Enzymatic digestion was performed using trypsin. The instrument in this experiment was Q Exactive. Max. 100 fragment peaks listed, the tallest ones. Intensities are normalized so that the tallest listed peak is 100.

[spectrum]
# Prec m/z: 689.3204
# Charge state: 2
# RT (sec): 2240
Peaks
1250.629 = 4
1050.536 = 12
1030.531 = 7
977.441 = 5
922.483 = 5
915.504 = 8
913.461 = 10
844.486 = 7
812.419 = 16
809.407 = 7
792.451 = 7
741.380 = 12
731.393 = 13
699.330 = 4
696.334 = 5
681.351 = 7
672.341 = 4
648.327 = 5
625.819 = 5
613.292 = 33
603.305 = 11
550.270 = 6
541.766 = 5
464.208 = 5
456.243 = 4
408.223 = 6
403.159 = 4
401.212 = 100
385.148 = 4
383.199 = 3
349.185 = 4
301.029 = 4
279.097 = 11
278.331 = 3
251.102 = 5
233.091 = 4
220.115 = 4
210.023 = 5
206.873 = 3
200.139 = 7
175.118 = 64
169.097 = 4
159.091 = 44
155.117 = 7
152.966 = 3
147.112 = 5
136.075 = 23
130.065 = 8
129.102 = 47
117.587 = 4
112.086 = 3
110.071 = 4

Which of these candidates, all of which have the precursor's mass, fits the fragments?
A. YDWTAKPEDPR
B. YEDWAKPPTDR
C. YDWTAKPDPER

C - YDWTAKPDPER.

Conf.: 0.99
Marked peaks: 401.212 = y3 | 175.118 = y1 | 159.091 = imm. W | 613.292 = y5 | 136.075 = imm. Y | 812.419 = y7 | 741.380 = y6 | 279.097 = b2 | 913.461 = y8 | 200.139 = int(AK) | 550.270 = y9++ | 251.102 = a2 | 541.766 = y9-NH3++ | 977.441 = b8 | 403.159 = int(DWT) | 385.148 = int(DWT-H2O) | 383.199 = y3-H2O | 112.086 = imm. R-NH3
Probable co-eluting peptide: KGYDALKAELDR/2 at m/z 689.87, with 349.185 = b3 | 464.208 = b4 | 603.305 = y5 | 648.327 = b6 | 844.486 = y7 | 1250.629 = y11